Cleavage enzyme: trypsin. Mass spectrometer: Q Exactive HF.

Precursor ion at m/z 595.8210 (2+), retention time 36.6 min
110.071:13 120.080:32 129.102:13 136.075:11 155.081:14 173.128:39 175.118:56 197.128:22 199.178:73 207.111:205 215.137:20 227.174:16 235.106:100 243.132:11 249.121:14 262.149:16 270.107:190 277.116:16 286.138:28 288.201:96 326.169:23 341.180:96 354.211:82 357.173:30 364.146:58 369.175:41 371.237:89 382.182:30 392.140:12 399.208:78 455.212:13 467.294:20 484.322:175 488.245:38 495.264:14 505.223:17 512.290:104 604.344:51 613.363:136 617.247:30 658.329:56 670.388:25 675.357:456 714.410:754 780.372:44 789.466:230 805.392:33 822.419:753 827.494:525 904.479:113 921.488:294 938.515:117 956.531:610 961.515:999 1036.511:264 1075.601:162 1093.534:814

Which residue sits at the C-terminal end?
Arginine, R.

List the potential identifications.
SFEITELPVR (prob. 99%)

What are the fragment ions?
175.12 y1; 371.24 y3; 484.32 y4; 613.36 y5; 714.41 y6; 827.49 y7; 956.53 y8; 235.11 b2; 364.15 b3; 354.21 y3-17; 467.29 y4-17; 938.52 y8-18; 207.11 a2; 120.08 imm F

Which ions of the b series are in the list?
b2 and b3.

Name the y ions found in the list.
y1, y3, y4, y5, y6, y7 and y8.

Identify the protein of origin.
Beta'-coat protein (PPAR00522_LOCUS19012, A0A7S0VFA5, Polytomella parva), residues 52 to 61.